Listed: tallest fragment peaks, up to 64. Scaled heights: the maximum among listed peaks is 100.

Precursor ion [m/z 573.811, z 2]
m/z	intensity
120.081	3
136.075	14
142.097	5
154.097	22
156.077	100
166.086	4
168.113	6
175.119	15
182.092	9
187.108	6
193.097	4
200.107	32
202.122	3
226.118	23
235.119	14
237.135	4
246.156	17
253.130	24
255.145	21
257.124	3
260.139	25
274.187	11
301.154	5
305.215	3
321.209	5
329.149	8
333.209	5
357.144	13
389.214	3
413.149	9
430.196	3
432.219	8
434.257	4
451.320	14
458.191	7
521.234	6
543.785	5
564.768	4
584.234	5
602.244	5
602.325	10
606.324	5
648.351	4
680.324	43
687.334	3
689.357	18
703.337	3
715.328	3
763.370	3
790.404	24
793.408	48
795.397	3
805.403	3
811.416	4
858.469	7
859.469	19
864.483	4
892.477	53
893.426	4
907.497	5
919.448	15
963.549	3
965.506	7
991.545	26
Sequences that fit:
1. (tmtpro)-EMDIVVH, highly likely
Modifications: a TMTpro tag on the N-terminus | Theoretical neutral mass: 1145.6075 Da | Share of listed intensity explained: 39% | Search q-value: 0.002 | Protein's organism: Mus musculus | Neutral mass: 1145.607 Da | Specificity: one end was not made by the enzyme
What each peak is: 156.077 y1+; 255.145 y2+; 434.257 b1+; 680.324 b3+; 793.408 b4+; 892.477 b5+; 991.545 b6+; 237.135 y2-H2O+; 864.483 a5+; 963.549 a6+; 305.215 whole tag

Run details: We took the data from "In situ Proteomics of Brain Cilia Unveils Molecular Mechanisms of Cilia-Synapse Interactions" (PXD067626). The sample material stems from Mus musculus. Sample details: extract: streptavidin-enriched biotinylated proteins; fraction: fraction 2. The proteins underwent trypsin digestion. How were the ions fragmented? By HCD.